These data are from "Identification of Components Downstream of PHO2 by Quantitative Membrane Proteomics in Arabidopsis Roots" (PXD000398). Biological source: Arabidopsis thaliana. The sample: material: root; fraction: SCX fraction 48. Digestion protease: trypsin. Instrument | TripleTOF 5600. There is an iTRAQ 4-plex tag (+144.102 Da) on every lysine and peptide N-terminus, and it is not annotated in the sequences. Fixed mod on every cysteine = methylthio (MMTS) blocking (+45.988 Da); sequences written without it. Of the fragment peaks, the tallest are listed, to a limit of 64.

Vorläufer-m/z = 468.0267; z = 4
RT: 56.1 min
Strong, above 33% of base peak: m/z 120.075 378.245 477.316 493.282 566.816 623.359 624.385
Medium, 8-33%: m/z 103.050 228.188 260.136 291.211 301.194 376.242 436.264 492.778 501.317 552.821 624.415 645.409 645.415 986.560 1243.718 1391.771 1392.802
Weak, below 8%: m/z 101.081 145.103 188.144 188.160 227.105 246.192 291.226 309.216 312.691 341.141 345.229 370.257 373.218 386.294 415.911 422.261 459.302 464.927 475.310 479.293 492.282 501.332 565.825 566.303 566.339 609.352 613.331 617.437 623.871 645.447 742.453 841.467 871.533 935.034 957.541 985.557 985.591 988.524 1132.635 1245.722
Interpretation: DLKPENFLFVSK 99%
Modifications: only the fixed ones
Explained intensity: 57%
Observed mass: 1868.078 Da
Assigned peaks: 291.21 (y1 +K) | 378.25 (y2 +S) | 477.32 (y3 +V) | 624.39 (y4 +F) | 312.69 (y4++) | 260.14 (b1 +D) | 373.22 (b2 +L) | 645.42 (b3 +K) | 436.26 (b5++ +PE) | 985.56 (b6 +N) | 493.28 (b6++) | 1132.64 (b7 +F) | 566.82 (b7++) | 1245.72 (b8 +L) | 623.36 (b8++) | 1392.80 (b9 +F) | 459.30 (y3-H2O) | 345.23 (a2) | 227.11 (internal PE) | 370.26 (internal KP)